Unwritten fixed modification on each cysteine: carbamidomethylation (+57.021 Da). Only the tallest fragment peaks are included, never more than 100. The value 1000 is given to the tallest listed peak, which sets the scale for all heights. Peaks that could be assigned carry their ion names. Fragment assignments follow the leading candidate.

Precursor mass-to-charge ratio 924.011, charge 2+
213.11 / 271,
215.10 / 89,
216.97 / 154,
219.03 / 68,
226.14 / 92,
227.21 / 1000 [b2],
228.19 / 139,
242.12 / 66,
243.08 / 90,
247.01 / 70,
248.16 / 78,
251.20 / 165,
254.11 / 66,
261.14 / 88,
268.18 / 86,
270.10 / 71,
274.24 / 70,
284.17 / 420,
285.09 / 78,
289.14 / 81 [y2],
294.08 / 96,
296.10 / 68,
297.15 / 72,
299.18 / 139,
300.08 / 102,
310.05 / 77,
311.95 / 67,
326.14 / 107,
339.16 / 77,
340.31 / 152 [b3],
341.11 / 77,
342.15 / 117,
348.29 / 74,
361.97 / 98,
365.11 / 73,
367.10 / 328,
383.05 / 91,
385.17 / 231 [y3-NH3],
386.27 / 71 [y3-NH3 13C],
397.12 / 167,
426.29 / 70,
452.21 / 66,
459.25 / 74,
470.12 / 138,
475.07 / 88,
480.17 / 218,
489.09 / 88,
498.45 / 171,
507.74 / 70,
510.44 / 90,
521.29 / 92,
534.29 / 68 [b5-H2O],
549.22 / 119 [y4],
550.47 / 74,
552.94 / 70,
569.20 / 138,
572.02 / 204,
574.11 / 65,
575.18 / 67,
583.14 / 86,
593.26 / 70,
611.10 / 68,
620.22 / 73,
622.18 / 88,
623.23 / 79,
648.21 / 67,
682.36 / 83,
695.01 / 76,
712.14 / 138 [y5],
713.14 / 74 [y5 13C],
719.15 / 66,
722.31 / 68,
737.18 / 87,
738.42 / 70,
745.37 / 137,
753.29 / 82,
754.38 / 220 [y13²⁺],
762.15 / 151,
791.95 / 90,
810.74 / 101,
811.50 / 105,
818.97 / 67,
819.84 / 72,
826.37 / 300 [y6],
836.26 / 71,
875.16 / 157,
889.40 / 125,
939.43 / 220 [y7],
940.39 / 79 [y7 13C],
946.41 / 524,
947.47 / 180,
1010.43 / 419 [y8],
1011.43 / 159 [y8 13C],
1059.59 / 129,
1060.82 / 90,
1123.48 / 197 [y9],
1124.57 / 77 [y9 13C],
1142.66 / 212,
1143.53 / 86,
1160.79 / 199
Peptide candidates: {"IILPDATIALNYM[+15.9949]LNR": 0.99}
Modifications: oxidation on M13; Calculated monoisotopic mass: 1846.0023 Da; Share of listed intensity explained: 28%; Bonds covered: 9 of 15; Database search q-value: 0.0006; Source protein: Adenylosuccinate lyase (purB, P12047); Residues the ladder does not order: P4-T7, M13-L14, N15-R16

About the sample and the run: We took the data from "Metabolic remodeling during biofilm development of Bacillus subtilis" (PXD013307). Sampled organism(s): Bacillus subtilis subsp. subtilis NCIB 3610 = ATCC 6051 = DSM 10. Sample details: strain: NCIB 3610; material: pellicle biofilm cells; time: 28 h. The proteins had been digested by trypsin. The peptide ions were fragmented by HCD. The fragment scans are low resolution (about ±0.5 m/z).